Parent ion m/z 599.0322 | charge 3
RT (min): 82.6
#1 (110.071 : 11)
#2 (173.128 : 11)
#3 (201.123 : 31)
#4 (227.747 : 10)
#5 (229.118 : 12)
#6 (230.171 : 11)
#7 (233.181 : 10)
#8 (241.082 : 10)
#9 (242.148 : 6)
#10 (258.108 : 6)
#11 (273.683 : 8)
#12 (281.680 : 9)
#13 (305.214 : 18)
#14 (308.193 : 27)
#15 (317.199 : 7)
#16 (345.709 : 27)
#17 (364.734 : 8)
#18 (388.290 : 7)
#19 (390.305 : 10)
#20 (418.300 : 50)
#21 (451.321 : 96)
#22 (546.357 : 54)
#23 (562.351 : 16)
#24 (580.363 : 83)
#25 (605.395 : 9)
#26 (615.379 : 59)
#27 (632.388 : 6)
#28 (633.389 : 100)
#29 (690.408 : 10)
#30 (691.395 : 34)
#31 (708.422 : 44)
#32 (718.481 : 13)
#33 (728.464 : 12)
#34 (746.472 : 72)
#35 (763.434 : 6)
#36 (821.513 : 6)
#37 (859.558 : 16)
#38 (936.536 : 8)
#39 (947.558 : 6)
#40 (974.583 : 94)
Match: (tmtpro)-IQSLLDIQEK(tmtpro)
How sure: 0.99
Formula: C68[13C]14H141N15[15N]4O24
Theoretical neutral mass: 1794.0748 Da
Precursor error: -0.0 ppm
Intensity explained: 88%
Cleavages seen: 9 of 9
Source protein: Ubiquitin carboxyl-terminal hydrolase 7 (USP7, Q93009)
Protein positions: 1024-1033
Taxon: Homo sapiens
Interpreted peaks: 173.128 internal SL-CO, 201.123 internal SL, 229.118 internal LD, 242.148 internal IQ, 258.108 internal QE, 281.680 y2-H2O^2+, 305.214 cleaved tag, 345.709 y3-H2O^2+, 390.305 a1, 418.300 b1, 451.321 y1, 546.357 b2, 562.351 y2-H2O, 580.363 y2, 605.395 a3, 615.379 b3-H2O, 633.389 b3, 690.408 y3-H2O, 691.395 y3-NH3, 708.422 y3, 718.481 a4, 728.464 b4-H2O, 746.472 b4, 821.513 y4, 859.558 b5, 936.536 y5, 974.583 b6

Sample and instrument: Sample from Homo sapiens. Recorded for this sample: material: cells. Protease: trypsin. MS2 fragmentation method: HCD.